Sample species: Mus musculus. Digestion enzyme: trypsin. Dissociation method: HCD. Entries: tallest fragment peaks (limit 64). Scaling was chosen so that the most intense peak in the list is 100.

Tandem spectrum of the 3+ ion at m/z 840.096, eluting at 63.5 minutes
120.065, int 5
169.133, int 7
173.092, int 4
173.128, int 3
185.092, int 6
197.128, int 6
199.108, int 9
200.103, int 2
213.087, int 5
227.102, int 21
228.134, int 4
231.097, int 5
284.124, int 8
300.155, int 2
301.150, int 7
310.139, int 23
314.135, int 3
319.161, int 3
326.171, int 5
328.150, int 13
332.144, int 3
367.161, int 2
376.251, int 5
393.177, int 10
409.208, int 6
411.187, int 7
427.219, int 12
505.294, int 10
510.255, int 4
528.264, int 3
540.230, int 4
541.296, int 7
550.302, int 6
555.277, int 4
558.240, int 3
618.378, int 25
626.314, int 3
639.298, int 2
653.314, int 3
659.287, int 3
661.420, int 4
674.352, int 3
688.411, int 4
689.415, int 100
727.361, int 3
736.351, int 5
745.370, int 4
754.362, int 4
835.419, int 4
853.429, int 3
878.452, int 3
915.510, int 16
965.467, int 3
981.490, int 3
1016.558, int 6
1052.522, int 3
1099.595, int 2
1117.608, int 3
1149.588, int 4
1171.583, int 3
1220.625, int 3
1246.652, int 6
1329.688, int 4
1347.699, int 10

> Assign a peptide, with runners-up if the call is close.
[+304.2071]-AELAPETTETPVETPETVQAT
Probability: 99%

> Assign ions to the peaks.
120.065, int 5 y1
169.133, int 7 int(PV-28)
173.092, int 4 y2-18
173.128, int 3 ?
185.092, int 6 ?
197.128, int 6 int(PV)
199.108, int 9 int(TP)
200.103, int 2 int(QA)
213.087, int 5 int(ET-18)
227.102, int 21 int(PE)
228.134, int 4 int(VQ)
231.097, int 5 int(ET)
284.124, int 8 ?
300.155, int 2 ?
301.150, int 7 y3-18
310.139, int 23 int(PET-18)
314.135, int 3 int(ETT-18)
319.161, int 3 y3
326.171, int 5 int(PVE)
328.150, int 13 int(PET)
332.144, int 3 int(ETT)
367.161, int 2 ?
376.251, int 5 b1
393.177, int 10 ?
409.208, int 6 ?
411.187, int 7 ?
427.219, int 12 int(ETPV)
505.294, int 10 b2
510.255, int 4 ?
528.264, int 3 ?
540.230, int 4 ?
541.296, int 7 ?
550.302, int 6 ?
555.277, int 4 int(PETVQ)
558.240, int 3 int(PETTE)
618.378, int 25 b3
626.314, int 3 int(PETVQA)
639.298, int 2 ?
653.314, int 3 int(PVETPE)
659.287, int 3 int(PETTET)
661.420, int 4 a4
674.352, int 3 ?
688.411, int 4 ?
689.415, int 100 b4
727.361, int 3 y7-18
736.351, int 5 ?
745.370, int 4 y7
754.362, int 4 ?
835.419, int 4 ?
853.429, int 3 ?
878.452, int 3 ?
915.510, int 16 b6
965.467, int 3 ?
981.490, int 3 ?
1016.558, int 6 b7
1052.522, int 3 ?
1099.595, int 2 b8-18
1117.608, int 3 b8
1149.588, int 4 ?
1171.583, int 3 y11
1220.625, int 3 ?
1246.652, int 6 b9
1329.688, int 4 b10-18
1347.699, int 10 b10